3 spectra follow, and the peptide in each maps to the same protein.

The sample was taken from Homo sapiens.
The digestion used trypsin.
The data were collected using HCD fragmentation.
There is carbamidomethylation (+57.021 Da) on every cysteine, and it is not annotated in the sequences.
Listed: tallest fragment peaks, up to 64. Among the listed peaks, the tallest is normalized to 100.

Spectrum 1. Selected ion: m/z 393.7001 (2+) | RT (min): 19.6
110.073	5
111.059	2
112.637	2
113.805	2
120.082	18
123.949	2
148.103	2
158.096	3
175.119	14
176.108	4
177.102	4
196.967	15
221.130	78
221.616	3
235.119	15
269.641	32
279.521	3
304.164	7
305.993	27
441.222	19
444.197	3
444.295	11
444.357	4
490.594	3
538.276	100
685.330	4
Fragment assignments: 175.119 y1 +R; 304.164 y2 +E; 441.222 y3 +H; 538.276 y4 +P; 269.641 y4²⁺; 221.130 a2; 235.119 PH internal; 110.073 immonium H; 120.082 immonium F
Top hit: TFPHER
Probability correct: 0.99

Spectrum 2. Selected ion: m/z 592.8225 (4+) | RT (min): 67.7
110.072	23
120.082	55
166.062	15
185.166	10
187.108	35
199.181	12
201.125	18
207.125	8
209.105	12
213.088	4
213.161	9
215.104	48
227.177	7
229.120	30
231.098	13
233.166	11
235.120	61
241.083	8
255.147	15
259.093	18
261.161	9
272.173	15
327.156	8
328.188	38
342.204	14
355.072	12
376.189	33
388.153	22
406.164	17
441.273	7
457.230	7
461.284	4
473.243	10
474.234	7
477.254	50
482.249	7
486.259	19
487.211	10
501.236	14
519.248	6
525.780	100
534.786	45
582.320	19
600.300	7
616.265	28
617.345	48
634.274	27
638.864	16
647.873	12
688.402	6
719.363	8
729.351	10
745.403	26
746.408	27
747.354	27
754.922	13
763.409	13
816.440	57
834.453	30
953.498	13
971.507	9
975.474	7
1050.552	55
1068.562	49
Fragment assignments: 272.173 y2 +PR; 763.409 y6; 834.453 y7 +A; 971.507 y8 +H; 486.259 y8²⁺; 1068.562 y9 +P; 534.786 y9²⁺; 647.873 y11²⁺ +LL; 754.922 y13²⁺ +DV; 617.345 y16³⁺ +DLL; 259.093 b2 +EE; 406.164 b3 +F; 519.248 b4 +L; 634.274 b5 +D; 747.354 b6 +L; 975.474 b8 +LD; 255.147 y2-NH3; 745.403 y6-H2O; 816.440 y7-H2O; 953.498 y8-H2O; 477.254 y8-H2O²⁺; 1050.552 y9-H2O; 525.780 y9-H2O²⁺; 582.320 y10-H2O²⁺; 638.864 y11-H2O²⁺; 688.402 y12-H2O²⁺; 746.408 y13-NH3²⁺; 241.083 b2-H2O; 388.153 b3-H2O; 501.236 b4-H2O; 616.265 b5-H2O; 729.351 b6-H2O; 231.098 a2; 719.363 a6; 185.166 VL-CO internal; 187.108 DV-CO internal; 199.181 LL-CO internal; 201.125 LD-CO internal; 207.125 PH-CO internal; 209.105 HA internal; 213.161 VL internal; 215.104 DV internal; 227.177 LL internal; 229.120 LD internal; 233.166 FL-CO internal; 235.120 PH internal; 261.161 FL internal; 328.188 LDV internal; 342.204 LDL internal; 376.189 FLD internal; 441.273 LLDV internal; 457.230 DLLD internal; 110.072 immonium H; 120.082 immonium F
Top hit: EEFLDLLDVLLPHAQTYVPR
Probability correct: 0.99

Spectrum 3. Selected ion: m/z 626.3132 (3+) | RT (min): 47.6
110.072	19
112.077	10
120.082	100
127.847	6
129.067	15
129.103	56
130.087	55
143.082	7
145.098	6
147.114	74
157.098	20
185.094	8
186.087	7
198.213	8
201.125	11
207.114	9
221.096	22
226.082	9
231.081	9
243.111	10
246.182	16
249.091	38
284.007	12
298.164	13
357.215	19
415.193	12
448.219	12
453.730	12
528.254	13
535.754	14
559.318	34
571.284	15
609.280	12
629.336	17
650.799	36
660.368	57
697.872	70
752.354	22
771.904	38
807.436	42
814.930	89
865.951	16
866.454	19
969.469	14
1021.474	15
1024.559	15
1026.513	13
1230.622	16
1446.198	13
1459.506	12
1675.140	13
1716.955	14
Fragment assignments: 147.114 y1 +K; 246.182 y2 +V; 559.318 y5 +ANQ; 660.368 y6 +T; 807.436 y7 +F; 629.336 y10²⁺ +RFF; 697.872 y11²⁺ +H; 814.930 y13²⁺ +SF; 249.091 b2 +M(ox)T; 535.754 b8²⁺; 609.280 b9²⁺ +F; 752.354 b12²⁺ +TAN; 129.103 y1-H2O; 130.087 y1-NH3; 357.215 y3-NH3; 185.094 b2-CH4SO; 231.081 b2-H2O; 650.799 b10-H2O²⁺; 221.096 a2; 186.087 AN internal; 243.111 NQ internal; 415.193 TANQ internal; 110.072 immonium H; 120.082 immonium F
Top hit: M(ox)TSFHRFFFTANQVK
Probability correct: 0.99

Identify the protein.
U6 snRNA phosphodiesterase 1 (USB1, Q9BQ65).

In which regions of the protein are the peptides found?
TFPHER (73-78), EEFLDLLDVLLPHAQTYVPR (93-112), MTSFHRFFFTANQVK (145-159).

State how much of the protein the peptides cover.
Residue count: 41 covered of 265 total (15%).